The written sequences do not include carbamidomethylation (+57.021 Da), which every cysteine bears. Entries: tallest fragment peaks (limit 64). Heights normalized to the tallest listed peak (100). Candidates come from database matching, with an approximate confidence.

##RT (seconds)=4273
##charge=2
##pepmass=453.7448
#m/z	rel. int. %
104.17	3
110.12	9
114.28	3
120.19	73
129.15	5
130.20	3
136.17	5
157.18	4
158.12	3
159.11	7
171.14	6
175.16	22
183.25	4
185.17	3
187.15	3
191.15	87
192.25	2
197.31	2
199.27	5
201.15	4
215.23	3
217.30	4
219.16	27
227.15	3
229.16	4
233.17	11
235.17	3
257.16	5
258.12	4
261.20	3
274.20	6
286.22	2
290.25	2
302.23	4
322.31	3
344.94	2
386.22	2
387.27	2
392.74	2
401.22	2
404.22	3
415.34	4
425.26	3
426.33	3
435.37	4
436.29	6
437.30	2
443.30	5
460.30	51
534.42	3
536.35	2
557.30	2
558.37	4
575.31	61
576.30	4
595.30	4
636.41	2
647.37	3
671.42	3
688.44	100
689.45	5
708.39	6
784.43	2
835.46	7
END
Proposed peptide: AFLDWVR (prob. 99%)
Molecular formula: C44H63N11O10
Calculated monoisotopic mass: 905.4759 Da
Intensity explained: 74%
Bonds covered: 6 of 6
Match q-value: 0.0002
Protein's organism: Salmonella phage
Precursor neutral mass: 905.475 Da
Stretches of unproven order: none
Marked peaks: imm F (120.19) | y1-H2O (157.18) | imm W (159.11) | y1 (175.16) | a2 (191.15) | b2-H2O (201.15) | b2 (219.16) | y2-NH3 (257.16) | y2 (274.20) | y3-NH3 (443.30) | y3 (460.30) | y4-H2O (557.30) | y4 (575.31) | y4 isotope (576.30) | y5-NH3 (671.42) | y5 (688.44) | y5 isotope (689.45) | y6 (835.46)

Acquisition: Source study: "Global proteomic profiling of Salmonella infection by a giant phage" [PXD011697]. The biological source of the sample is Salmonella phage SPN3US. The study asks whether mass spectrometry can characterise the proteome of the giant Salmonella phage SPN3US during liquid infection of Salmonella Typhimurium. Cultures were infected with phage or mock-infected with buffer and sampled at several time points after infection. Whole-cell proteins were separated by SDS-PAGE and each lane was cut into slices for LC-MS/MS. Conditions of this sample: material: cells; medium: M9CA medium with glucose. Digestion protease: trypsin. The spectra were recorded on Orbitrap Fusion Lumos. Fragment tolerance: 0.5 m/z.